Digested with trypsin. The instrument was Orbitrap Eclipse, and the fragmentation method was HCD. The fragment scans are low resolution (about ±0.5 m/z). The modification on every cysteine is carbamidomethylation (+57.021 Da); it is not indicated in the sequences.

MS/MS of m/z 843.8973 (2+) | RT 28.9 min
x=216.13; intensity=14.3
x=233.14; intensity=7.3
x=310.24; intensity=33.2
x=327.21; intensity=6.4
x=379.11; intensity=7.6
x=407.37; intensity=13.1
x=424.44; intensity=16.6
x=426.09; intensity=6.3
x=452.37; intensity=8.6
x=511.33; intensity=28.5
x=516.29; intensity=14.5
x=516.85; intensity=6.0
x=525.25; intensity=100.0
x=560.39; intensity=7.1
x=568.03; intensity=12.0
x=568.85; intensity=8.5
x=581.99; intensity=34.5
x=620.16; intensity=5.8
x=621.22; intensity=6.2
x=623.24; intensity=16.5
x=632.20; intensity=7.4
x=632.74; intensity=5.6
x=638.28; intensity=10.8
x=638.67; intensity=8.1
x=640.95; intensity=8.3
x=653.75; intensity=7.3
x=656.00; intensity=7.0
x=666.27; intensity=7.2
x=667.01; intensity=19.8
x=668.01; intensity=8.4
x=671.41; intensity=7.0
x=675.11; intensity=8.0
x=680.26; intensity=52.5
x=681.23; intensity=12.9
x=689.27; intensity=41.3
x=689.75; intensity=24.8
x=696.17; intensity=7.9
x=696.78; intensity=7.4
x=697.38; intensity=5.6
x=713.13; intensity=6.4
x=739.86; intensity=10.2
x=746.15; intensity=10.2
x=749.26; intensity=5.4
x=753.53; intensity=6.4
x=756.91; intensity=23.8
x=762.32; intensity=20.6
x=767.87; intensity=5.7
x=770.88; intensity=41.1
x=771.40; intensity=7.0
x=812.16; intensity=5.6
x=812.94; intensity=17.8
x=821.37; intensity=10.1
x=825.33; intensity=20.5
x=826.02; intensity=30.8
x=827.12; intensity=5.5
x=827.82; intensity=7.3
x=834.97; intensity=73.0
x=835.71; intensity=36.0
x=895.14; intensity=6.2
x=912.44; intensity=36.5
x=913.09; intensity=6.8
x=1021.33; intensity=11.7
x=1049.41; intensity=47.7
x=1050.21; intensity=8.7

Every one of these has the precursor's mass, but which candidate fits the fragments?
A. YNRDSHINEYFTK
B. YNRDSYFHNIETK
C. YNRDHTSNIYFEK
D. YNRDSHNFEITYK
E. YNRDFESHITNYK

E fits best.

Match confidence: near certain
Peak annotations:
mz,ion
310.24,y2
525.25,y4
581.99,b9^2+
638.28,y5
689.27,b11^2+
770.88,b12^2+
825.33,b6
834.97,p-H2O^2+
835.71,p-NH3^2+
912.44,b7
1049.41,b8